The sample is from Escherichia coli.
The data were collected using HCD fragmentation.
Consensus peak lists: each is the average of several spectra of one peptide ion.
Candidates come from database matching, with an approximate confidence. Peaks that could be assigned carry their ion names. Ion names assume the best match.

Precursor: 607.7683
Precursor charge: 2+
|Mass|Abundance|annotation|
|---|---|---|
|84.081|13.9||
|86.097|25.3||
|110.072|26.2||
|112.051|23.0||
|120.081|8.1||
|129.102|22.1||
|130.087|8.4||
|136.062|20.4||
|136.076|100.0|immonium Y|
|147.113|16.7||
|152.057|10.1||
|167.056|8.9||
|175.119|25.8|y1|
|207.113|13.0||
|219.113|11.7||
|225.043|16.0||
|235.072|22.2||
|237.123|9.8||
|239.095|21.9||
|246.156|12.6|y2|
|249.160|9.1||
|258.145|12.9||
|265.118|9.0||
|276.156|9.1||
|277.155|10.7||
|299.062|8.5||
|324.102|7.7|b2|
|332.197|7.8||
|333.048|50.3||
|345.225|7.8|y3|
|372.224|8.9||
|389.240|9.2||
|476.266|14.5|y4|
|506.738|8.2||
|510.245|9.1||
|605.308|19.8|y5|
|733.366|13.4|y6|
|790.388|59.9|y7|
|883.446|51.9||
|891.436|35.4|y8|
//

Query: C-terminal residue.
Residue: arginine (R).

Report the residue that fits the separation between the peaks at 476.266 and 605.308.
With a residue mass of 129.043, glutamate (E) matches the gap of 129.042.

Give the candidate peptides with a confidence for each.
C[Carbamidomethyl]YTGQEMVAR - secure

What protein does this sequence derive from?
tRNA-modifying protein YgfZ (ygfZ, P0ADE8), residues 228 to 237.